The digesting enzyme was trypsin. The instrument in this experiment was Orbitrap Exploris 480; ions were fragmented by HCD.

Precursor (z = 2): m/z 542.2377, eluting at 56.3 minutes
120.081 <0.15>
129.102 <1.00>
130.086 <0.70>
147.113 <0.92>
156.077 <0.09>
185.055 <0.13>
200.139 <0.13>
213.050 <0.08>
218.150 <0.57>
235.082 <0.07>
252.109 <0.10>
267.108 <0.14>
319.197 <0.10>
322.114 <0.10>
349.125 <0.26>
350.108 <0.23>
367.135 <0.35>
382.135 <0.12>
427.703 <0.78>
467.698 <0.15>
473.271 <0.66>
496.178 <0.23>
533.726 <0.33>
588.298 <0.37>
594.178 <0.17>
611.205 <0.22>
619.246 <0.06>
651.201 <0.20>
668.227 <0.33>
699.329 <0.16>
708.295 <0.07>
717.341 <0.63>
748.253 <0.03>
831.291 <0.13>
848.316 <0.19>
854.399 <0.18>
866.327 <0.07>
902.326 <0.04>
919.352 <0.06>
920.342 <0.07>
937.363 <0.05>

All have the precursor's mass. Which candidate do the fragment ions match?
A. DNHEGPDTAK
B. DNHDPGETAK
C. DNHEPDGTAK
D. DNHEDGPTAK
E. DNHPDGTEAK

Final answer: D, DNHEDGPTAK. Compare the matched b and y ions: 11 for A, 9 for B, 11 for C, 14 for D and 8 for E.

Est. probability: 0.99
What each peak is: y1-H2O (129.102), y1-NH3 (130.086), y1 (147.113), y2-H2O (200.139), b2-NH3 (213.050), y2 (218.150), int(NH) (252.109), int(HE) (267.108), y3 (319.197), b3-H2O (349.125), b3-NH3 (350.108), b3 (367.135), int(HED) (382.135), y8 2+ (427.703), y5 (473.271), b4 (496.178), precursor-NH3 2+ (533.726), y6 (588.298), b5-NH3 (594.178), b5 (611.205), b6-NH3 (651.201), b6 (668.227), y7-H2O (699.329), y7 (717.341), b7-NH3 (748.253), b8-H2O (848.316), y8 (854.399), b8 (866.327), b9-H2O (919.352), b9-NH3 (920.342), b9 (937.363)